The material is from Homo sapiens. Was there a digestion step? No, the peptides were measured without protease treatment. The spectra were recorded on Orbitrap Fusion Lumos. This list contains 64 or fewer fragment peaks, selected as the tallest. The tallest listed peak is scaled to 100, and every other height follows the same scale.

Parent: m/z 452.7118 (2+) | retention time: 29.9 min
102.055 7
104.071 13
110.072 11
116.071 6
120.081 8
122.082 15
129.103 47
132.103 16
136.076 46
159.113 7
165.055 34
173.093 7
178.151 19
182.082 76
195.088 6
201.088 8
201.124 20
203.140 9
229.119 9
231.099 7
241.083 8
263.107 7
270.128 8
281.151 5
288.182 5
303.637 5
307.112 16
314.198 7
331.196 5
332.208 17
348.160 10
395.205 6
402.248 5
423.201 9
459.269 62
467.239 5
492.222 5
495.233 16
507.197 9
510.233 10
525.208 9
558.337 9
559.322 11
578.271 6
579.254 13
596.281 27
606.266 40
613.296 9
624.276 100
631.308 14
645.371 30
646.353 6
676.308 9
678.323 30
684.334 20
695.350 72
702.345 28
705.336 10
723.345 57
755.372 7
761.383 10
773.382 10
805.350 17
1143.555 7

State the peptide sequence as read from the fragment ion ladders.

The precursor's neutral mass is 903.409 Da, given m/z 452.7118 and charge 2+.

y series, reading in from the C-terminus, initial value water plus a proton (19.018):
y1 182.082: +163.064 = Y
y2 281.151: +99.069 = V
y(n) 676.308: +395.157 = an unread stretch
y(n) 805.350: +129.042 = E
From the last y ion to the intact peptide (MH+): 99.07 = V

b ions: N-terminus first, starting mass one proton (1.007):
b2 229.119: +228.112 = tentatively D + L/I, or E + V, or M + P, order unknown
b4 423.201: +194.082 = tentatively G + H, order unknown
b5 510.233: +87.032 = S
b6 624.276: +114.043 = N
b7 723.345: +99.069 = V
Last b ion to whole peptide (MH+, less water): 163.06 = Y

That gives VE[194.082]SNVY; these steps do not settle the rest.

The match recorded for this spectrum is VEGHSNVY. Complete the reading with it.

The gap of 194.082 is GH, calculated 194.080.
Whole peptide: calculated 903.409 Da, measured 903.409.

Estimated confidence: 99%
Peak annotations: imm. E at 102.055, imm. H at 110.072, imm. Y at 136.076, y1 at 182.082, a2 at 201.124, b2 at 229.119, y2 at 281.151, b6-H2O++ at 303.637, a4 at 395.205, b4 at 423.201, b5-H2O at 492.222, b5 at 510.233, a6 at 596.281, b6-H2O at 606.266, b6 at 624.276, y6 at 676.308, a7 at 695.350, b7-H2O at 705.336, b7 at 723.345, y7 at 805.350